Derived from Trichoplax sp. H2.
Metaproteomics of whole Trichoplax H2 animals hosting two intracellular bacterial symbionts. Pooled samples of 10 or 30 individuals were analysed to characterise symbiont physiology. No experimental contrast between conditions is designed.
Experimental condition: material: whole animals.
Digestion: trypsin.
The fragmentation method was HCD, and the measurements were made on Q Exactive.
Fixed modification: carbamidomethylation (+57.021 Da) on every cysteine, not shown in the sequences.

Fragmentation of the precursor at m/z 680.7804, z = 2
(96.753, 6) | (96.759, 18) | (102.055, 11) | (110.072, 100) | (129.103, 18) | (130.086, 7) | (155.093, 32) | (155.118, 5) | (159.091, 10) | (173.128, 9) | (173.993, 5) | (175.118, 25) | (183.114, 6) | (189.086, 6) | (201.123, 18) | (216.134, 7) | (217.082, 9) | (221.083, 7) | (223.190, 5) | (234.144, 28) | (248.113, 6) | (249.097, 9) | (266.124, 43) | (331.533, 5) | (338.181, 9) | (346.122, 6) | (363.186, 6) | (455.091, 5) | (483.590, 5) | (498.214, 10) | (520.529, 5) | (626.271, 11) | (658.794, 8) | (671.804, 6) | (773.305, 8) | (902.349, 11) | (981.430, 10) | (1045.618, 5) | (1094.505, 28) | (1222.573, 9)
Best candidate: LSEEEM[Oxidation]QCYR
Probability correct: 99%
Alternatives: nothing close
Elemental formula: C54H85N15O22S2
Calculated mass: 1359.5435 Da
Precursor error: +2.0 ppm
Backbone bonds with an ion: 7 of 9
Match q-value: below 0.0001
Explained peaks:
Imm-E 102.055
a2 173.128
y1 175.118
b2-H2O 183.114
b2 201.123
y2 338.181
y3 498.214
y4 626.271
y5 773.305
y6 902.349